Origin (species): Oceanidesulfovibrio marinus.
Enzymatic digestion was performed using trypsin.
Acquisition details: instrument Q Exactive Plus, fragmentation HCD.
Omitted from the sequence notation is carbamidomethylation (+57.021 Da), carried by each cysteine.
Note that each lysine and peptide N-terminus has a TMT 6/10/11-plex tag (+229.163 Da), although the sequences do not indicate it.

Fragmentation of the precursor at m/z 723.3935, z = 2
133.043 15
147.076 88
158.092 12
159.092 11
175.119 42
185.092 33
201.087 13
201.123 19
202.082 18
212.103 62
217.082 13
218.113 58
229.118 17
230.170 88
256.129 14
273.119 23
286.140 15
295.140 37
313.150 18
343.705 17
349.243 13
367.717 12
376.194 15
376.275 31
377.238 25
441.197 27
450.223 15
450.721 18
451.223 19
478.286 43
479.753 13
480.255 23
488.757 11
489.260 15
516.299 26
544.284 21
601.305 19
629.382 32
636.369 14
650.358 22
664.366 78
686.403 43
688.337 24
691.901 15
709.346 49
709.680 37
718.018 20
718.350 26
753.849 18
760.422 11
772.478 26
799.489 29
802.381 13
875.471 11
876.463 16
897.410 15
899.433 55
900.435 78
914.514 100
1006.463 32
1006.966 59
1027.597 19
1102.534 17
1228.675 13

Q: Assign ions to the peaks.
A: 147.076 (y1) | 218.113 (y2) | 516.299 (b3) | 629.382 (b4) | 686.403 (b5) | 799.489 (b6) | 914.514 (b7) | 1027.597 (b8) | 1228.675 (b10) | 201.087 (y2-NH3) | 273.119 (internal-SNA) | 286.140 (internal-GLD) | 230.170 (whole tag)

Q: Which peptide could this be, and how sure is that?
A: ASQLGLDISNAQ (secure, 99%)

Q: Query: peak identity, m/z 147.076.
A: What appears at m/z 147.076 is y1, namely the last residue (Q), charge 1+.